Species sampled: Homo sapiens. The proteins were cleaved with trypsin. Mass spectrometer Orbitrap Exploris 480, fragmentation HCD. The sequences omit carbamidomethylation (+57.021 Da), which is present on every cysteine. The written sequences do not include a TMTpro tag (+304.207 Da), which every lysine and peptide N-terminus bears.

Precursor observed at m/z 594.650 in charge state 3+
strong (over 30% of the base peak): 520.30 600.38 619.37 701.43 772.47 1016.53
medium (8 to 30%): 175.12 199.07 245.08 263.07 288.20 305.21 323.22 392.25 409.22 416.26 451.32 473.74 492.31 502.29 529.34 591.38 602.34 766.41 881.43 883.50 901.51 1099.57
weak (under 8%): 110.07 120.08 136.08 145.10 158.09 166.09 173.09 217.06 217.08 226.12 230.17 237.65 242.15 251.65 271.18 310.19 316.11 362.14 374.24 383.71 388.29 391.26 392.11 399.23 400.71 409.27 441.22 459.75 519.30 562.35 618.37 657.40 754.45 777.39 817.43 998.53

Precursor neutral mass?
1780.928 Da [(m/z − 1.00728) × 3].

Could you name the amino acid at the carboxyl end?
Arginine, symbol R.

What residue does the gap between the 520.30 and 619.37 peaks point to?
With a residue mass of 99.07, valine (V) matches the gap of 99.07.

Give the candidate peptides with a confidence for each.
  SQVM[Oxidation]DEATALQLR: 0.99

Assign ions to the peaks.
145.10 is int. AT-28, 158.09 is y1-17, 173.09 is int. AT, 175.12 is y1, 217.08 is int. DE-28, 242.15 is int. LQ, 245.08 is int. DE, 263.07 is int. M[Oxidation]D, 271.18 is y2-17, 288.20 is y2, 305.21 is whole tag, 316.11 is int. DEA, 362.14 is int. VM[Oxidation]D, 392.11 is int. M[Oxidation]DE, 392.25 is b1, 399.23 is y3-17, 416.26 is y3, 492.31 is a2, 502.29 is b2-18, 520.30 is b2, 529.34 is y4, 591.38 is a3, 600.38 is y5, 602.34 is b3-17, 619.37 is b3, 701.43 is y6, 754.45 is y7-18, 766.41 is b4, 772.47 is y7, 817.43 is b5-64, 881.43 is b5, 883.50 is y8-18, 901.51 is y8, 998.53 is y9-18, 1016.53 is y9, 1099.57 is y10-64

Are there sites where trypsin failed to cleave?
Zero.